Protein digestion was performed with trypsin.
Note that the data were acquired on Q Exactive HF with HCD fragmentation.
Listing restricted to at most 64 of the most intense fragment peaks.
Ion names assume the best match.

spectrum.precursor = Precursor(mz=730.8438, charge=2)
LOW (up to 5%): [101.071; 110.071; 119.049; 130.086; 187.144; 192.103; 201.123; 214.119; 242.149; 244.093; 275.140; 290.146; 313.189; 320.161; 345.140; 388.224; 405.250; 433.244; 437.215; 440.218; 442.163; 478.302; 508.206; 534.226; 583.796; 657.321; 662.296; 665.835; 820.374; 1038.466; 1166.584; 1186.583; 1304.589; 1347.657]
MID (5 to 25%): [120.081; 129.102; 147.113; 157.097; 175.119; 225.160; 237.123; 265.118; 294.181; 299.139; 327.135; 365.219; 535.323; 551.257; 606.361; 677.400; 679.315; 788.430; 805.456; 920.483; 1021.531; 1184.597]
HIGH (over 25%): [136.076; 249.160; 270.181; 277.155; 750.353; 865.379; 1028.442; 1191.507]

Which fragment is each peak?
175.119 (y1); 290.146 (y2); 437.215 (y3); 551.257 (y4); 679.315 (y5); 750.353 (y6); 865.379 (y7); 1028.442 (y8); 1191.507 (y9); 1304.589 (y10); 157.097 (b2); 270.181 (b3); 433.244 (b4); 534.226 (y4-NH3); 662.296 (y5-NH3); 129.102 (a2); 405.250 (a4); 299.139 (int. YY-CO); 327.135 (int. YY); 442.163 (int. YYD); 101.071 (imm. Q); 120.081 (imm. F); 136.076 (imm. Y)

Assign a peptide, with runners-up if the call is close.
GVLYYDAQNFDR
Estimated confidence: 99%
Lower-ranked matches: none
Probably mixed in: IYYTDQAAGIAFK, 2+, precursor 730.88. Ions: 147.113 (y1); 277.155 (b2); 294.181 (y2); 365.219 (y3); 440.218 (b3); 478.302 (y4); 535.323 (y5); 606.361 (y6); 677.400 (y7); 805.456 (y8); 920.483 (y9); 1021.531 (y10); 1184.597 (y11); 1347.657 (y12)